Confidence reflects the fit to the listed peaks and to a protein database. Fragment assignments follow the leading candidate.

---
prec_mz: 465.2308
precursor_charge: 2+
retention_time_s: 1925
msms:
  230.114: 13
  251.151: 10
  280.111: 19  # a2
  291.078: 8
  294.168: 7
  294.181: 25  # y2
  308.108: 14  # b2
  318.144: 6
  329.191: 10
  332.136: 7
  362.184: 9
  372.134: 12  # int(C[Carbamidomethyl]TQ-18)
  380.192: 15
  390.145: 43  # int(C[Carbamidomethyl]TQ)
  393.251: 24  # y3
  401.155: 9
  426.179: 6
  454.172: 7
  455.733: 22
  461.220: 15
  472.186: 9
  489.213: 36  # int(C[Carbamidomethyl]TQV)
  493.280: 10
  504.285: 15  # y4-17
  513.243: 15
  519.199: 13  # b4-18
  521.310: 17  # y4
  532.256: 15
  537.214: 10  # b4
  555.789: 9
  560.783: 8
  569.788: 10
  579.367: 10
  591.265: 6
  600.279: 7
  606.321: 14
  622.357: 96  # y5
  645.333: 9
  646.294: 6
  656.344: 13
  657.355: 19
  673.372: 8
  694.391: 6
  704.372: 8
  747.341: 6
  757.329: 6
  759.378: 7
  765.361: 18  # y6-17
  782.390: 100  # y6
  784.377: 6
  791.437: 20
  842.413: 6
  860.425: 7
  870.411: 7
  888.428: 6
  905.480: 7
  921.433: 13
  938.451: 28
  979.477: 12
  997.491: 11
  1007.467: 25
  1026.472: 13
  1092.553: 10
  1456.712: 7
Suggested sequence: FC[Carbamidomethyl]TQVFK
Certainty: very high, 99%
Modifications: carbamidomethylation on C2 | Error: -0.7 ppm | Order not shown by the fragments: F6-K7

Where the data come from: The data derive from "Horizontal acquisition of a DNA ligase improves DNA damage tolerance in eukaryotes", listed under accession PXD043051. Source species: Adineta vaga. Sample details: material: whole animal soluble protein extract. The digest was prepared with trypsin. Instrument: timsTOF Pro.